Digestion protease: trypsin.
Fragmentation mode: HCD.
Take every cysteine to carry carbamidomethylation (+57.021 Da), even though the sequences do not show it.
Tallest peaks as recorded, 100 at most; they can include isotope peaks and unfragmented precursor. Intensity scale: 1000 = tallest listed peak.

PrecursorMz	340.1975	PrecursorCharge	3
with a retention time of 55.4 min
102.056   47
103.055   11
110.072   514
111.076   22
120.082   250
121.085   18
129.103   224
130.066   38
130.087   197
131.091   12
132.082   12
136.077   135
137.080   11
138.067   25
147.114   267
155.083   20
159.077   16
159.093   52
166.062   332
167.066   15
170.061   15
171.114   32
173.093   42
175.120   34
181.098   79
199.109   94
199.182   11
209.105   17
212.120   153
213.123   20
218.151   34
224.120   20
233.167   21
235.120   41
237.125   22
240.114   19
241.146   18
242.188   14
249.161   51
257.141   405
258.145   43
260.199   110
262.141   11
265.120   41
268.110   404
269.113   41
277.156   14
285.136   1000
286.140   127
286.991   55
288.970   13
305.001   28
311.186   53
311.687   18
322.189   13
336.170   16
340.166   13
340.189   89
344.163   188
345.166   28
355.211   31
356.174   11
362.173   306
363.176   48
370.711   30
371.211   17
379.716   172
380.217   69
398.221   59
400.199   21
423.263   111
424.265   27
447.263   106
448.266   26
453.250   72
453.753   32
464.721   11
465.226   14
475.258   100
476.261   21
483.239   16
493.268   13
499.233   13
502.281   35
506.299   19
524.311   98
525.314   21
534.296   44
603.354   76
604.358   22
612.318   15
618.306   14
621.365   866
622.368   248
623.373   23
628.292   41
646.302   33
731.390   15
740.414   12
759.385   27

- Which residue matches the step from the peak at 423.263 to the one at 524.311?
  Spacing 101.048 -> threonine (T), residue mass 101.048.

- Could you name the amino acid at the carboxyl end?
  Lysine [K].

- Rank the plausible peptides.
  IFHPTYIK
Posterior probability: 99%

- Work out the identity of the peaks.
  147.114,y1
260.199,y2
423.263,y3
524.311,y4
621.365,y5
311.186,y5++
379.716,y6++
453.250,y7++
398.221,b3
759.385,b6
129.103,y1-H2O
130.087,y1-NH3
242.188,y2-H2O
506.299,y4-H2O
603.354,y5-H2O
740.414,y6-H2O
370.711,y6-H2O++
233.167,a2
731.390,a6
171.114,int(PT-CO)
181.098,int(PT-H2O)
199.109,int(PT)
235.120,int(HP)
237.125,int(TY-CO)
249.161,int(YI-CO)
257.141,int(FH-CO)
265.120,int(TY)
277.156,int(YI)
285.136,int(FH)
336.170,int(HPT)
344.163,int(PTY-H2O)
362.173,int(PTY)
475.258,int(PTYI)
483.239,int(FHPT)
499.233,int(HPTY)
110.072,Imm-H
120.082,Imm-F
136.077,Imm-Y
111.076,Imm-H isotope
121.085,Imm-F isotope
131.091,y1-NH3 isotope
137.080,Imm-Y isotope
258.145,int(FH-CO) isotope
286.140,int(FH) isotope
311.687,y5++ isotope
345.166,int(PTY-H2O) isotope
363.176,int(PTY) isotope
371.211,y6-H2O++ isotope
380.217,y6++ isotope
424.265,y3 isotope
453.753,y7++ isotope
476.261,int(PTYI) isotope
525.314,y4 isotope
604.358,y5-H2O isotope
622.368,y5 isotope
623.373,y5 2nd isotope